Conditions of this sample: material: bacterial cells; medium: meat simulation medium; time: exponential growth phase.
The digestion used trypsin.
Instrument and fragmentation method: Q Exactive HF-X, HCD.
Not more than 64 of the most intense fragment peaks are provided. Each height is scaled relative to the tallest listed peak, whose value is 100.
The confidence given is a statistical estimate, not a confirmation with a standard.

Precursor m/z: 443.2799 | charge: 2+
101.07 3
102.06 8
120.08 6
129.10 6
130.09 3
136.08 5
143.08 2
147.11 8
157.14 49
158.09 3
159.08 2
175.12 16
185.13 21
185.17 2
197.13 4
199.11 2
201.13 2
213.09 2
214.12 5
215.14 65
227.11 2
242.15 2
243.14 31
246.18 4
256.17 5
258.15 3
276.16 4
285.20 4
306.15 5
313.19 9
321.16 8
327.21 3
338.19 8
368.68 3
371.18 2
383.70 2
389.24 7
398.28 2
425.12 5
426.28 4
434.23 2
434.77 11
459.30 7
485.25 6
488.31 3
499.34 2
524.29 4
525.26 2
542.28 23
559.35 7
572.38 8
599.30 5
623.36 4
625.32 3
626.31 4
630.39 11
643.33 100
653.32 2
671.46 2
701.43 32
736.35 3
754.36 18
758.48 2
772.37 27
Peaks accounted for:
102.06 immonium E
129.10 y1-H2O
130.09 y1-NH3
147.11 y1
157.14 a2
185.13 b2
214.12 AAA internal
242.15 AAV internal
256.17 b3
258.15 y2-H2O
276.16 y2
313.19 AAAV internal
327.21 b4
389.24 y3
488.31 y4
559.35 y5
630.39 y6
701.43 y7
Interpretation: ALAAAVIEK 0.99
Modifications: none
Molecular formula: C40H72N10O12
Calculated mass: 884.5331 Da
Explained intensity: 31%
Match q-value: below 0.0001
Neutral mass: 884.545 Da
Residues the ladder does not order: A1-L2